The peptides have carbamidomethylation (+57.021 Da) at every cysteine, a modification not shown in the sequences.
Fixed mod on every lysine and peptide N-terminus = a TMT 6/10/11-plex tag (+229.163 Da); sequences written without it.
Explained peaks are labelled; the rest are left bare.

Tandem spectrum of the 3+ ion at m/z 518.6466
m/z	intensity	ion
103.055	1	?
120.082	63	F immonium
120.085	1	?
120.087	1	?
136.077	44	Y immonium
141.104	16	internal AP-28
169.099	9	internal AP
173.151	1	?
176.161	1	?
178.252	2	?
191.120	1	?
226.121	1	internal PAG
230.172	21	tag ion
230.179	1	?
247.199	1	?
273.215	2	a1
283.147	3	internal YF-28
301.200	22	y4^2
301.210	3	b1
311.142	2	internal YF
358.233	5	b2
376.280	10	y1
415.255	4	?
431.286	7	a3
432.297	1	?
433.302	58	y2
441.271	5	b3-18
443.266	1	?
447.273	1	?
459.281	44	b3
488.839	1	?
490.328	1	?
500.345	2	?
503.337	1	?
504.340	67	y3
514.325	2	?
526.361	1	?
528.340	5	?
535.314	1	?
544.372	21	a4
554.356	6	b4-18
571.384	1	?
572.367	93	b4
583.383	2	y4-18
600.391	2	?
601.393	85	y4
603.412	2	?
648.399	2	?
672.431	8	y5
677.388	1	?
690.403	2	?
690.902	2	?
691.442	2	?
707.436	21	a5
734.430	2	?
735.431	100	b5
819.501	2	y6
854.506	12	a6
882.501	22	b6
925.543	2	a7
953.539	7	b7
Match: AGTIYFAPAGK
Match confidence: 0.99
Molecular formula: C68[13C]8H118N14[15N]2O18; Calculated monoisotopic mass: 1552.9019 Da; Precursor mass error: +10.3 ppm; Share of listed intensity explained: 94%; Backbone bonds with an ion: 10 of 10; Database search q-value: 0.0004; Organism: Desulfitobacterium hafniense; Precursor neutral mass: 1552.918 Da; Residues whose order the peaks leave open: none

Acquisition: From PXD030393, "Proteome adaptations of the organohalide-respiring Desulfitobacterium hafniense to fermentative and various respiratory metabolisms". Organism of origin: Desulfitobacterium hafniense DCB-2. Recorded for this sample: strain: DCB-2; material: cells; extract: OFF-Gel peptide fraction; fraction: 12. Proteins were proteolysed with trypsin. Instrument: Orbitrap Fusion Lumos; fragmentation: HCD.